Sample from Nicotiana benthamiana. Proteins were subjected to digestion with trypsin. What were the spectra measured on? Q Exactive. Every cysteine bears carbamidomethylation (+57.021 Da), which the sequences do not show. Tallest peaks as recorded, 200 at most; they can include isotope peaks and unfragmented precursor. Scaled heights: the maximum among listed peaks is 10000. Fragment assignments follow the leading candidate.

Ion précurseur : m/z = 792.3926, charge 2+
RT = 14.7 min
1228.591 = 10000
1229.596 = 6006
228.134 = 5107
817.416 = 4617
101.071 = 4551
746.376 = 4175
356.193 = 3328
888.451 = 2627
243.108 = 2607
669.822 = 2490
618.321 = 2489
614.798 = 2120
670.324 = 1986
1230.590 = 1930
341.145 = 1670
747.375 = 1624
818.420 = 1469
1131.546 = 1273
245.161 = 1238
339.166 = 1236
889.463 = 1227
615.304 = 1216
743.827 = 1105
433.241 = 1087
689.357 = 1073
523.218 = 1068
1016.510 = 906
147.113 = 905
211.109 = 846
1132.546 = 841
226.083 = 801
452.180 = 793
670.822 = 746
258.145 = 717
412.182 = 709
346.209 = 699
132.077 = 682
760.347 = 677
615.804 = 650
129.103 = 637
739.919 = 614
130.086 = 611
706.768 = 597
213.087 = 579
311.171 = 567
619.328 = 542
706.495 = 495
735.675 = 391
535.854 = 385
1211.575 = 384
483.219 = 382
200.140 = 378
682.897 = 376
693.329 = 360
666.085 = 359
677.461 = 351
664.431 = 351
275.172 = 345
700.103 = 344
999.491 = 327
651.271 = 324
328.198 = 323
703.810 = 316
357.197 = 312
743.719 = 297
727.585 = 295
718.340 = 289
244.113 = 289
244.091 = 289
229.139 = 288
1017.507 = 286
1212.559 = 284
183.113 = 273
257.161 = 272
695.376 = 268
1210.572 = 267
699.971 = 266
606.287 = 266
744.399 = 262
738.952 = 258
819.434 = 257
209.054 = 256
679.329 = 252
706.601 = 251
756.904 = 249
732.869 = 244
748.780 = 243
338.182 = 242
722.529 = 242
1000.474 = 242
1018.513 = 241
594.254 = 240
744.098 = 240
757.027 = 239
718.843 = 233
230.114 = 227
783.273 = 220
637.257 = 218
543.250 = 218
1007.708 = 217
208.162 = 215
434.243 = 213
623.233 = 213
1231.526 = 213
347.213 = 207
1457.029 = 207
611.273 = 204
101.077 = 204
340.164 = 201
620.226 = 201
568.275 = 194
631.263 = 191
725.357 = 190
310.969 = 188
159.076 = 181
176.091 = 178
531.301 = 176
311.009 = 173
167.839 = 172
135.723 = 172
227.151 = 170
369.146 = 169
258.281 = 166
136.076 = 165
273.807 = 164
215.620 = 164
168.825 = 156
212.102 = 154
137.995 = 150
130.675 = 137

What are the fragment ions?
1228.591,y13
1229.596,y13 M+1
228.134,b2
101.071,Imm-Q
356.193,b3
888.451,y10
243.108,NQ internal
669.822,y14-H2O(2+)
614.798,y13(2+)
670.324,y14-H2O(2+) M+1
1230.590,y13 M+2
341.145,QPD internal
1131.546,y12
339.166,b3-NH3
889.463,y10 M+1
615.304,y13(2+) M+1
1016.510,y11
147.113,y1
211.109,b2-NH3
1132.546,y12 M+1
670.822,y14-H2O(2+) M+2
258.145,y2-NH3
346.209,y3
615.804,y13(2+) M+2
129.103,y1-H2O
130.086,y1-NH3
213.087,PD internal
1211.575,y13-NH3
200.140,a2
275.172,y2
999.491,y11-NH3
328.198,a3
357.197,b3 M+1
244.113,NQ internal M+1
244.091,DQ internal
229.139,b2 M+1
1017.507,y11 M+1
257.161,y2-H2O
1210.572,y13-H2O
606.287,y13-NH3(2+)
338.182,b3-H2O
1018.513,y11 M+2
230.114,QT internal
347.213,y3 M+1
340.164,NQP internal
568.275,b5
212.102,QT-H2O internal

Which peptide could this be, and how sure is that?
1. INQPDQGAGGAQTAQK | 90%
2. INQPDQAGGGAQTAQK | 5%